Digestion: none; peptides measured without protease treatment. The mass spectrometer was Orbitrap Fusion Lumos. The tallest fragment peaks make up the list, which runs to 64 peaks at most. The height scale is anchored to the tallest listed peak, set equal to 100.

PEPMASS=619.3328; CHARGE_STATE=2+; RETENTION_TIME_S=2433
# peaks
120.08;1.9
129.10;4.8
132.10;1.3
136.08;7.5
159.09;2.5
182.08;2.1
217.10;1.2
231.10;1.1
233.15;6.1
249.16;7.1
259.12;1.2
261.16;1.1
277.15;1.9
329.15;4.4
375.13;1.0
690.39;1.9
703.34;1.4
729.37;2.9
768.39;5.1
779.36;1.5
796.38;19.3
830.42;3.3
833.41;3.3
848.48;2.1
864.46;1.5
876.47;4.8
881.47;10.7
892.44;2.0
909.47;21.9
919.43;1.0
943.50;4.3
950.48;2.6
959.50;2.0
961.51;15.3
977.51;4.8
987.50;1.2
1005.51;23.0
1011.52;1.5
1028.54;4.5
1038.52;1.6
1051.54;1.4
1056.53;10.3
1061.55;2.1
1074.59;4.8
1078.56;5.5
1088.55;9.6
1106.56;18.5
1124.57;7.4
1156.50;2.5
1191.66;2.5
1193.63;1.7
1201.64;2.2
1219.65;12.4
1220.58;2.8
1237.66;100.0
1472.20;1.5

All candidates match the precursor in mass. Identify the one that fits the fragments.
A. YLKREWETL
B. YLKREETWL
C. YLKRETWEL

Choice A, YLKREWETL. Matches (b and y ions) = 10 for A, 7 for B and 8 for C.

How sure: 0.99
Annotated peaks: precursor 1237.66, b7 1005.51, b8 1106.56, y7 961.51, b8-H2O 1088.55, immonium Y 136.08, a2 249.16, y2 233.15, a8 1078.56, y8 1074.59, a7 977.51, b6 876.47, y7-H2O 943.50, y6 833.41, immonium W 159.09, a6 848.48, b5 690.39, b2 277.15, y1 132.10, b7-H2O 987.50
Likely interfering peptide: WTSRQHLFY/2 at m/z 619.31, with y1 182.08, y2 329.15, b6 796.38, b7 909.47, y7 950.48, b8 1056.53